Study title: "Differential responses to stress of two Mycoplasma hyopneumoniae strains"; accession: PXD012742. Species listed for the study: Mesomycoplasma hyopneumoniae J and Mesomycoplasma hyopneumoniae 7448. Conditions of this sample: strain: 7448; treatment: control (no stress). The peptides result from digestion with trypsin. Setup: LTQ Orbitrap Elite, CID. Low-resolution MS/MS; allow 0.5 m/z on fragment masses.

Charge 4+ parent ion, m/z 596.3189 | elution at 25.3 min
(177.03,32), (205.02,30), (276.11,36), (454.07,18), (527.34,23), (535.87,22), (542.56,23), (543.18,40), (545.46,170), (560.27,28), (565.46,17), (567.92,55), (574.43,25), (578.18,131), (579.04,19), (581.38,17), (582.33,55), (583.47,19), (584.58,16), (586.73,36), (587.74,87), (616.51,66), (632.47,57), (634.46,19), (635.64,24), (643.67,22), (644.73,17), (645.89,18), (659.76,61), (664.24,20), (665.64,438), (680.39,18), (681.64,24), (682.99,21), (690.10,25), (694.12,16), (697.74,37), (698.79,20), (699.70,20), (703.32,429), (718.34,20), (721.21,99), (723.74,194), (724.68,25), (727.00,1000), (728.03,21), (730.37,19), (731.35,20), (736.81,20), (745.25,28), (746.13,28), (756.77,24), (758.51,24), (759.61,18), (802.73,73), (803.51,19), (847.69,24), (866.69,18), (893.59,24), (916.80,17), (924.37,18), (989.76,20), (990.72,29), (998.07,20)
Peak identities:
y_7 893.59
y_10²⁺ +NQK 632.47
y_11²⁺ +D 690.10
y_14³⁺ +KPK 578.18
y_18³⁺ 727.00
b_2 +GF 205.02
b_10²⁺ 560.27
a_2 177.03
y_16³⁺ or b_17³⁺ 665.64
y_17³⁺ or b_18³⁺ 703.32
y_18-NH3³⁺ or y_18-H2O³⁺ 721.21
Call: GFALFDKPKDNQKYNNILEK
Probability: 99%
Modified residues: none
Molecular formula: C109H168N28O32
Calculated mass: 2381.2379 Da
Precursor error: +3.6 ppm
Intensity explained: 57%
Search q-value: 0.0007
Taxon: Mesomycoplasma hyopneumoniae
Stretches of unproven order: G1-F2, A3-D6, K7-K9, N11-K13, Y14-K20